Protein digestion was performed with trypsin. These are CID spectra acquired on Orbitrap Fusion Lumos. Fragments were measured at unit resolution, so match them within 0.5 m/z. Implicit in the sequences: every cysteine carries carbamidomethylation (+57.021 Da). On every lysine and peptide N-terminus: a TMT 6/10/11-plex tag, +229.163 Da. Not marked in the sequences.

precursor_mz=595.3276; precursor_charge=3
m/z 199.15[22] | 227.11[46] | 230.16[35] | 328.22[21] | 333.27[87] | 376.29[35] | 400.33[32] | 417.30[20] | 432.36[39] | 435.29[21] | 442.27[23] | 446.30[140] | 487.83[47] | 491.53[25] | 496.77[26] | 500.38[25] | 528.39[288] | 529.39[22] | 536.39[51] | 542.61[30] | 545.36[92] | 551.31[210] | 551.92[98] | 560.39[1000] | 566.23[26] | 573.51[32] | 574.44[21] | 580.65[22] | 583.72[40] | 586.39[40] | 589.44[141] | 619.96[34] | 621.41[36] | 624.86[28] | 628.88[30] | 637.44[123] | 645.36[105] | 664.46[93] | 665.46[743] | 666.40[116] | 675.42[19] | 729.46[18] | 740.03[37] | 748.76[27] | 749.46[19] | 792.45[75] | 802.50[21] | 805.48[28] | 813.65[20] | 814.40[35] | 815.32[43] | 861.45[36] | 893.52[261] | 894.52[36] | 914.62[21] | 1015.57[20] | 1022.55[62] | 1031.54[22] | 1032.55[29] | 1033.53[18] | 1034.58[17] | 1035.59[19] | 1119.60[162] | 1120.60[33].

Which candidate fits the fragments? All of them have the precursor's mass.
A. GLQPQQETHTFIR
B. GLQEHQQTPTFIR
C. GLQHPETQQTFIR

Option C. b and y ion matches: 12 for A, 10 for B and 20 for C.

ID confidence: confident, 99%
Peak identities:
  400.33 b2
  417.30 y3-H2O
  435.29 y3
  446.30 b6^2
  496.77 b7^2
  500.38 a3
  528.39 b3
  529.39 b3 M+1
  536.39 y4
  551.31 y9-H2O^2
  560.39 y9^2
  589.44 prec-H2O^3
  624.86 b9^2
  628.88 y10^2
  637.44 a4
  664.46 y5
  665.46 b4
  666.40 b4 M+1
  792.45 y6
  805.48 b12^2
  893.52 y7
  894.52 y7 M+1
  1022.55 y8
  1119.60 y9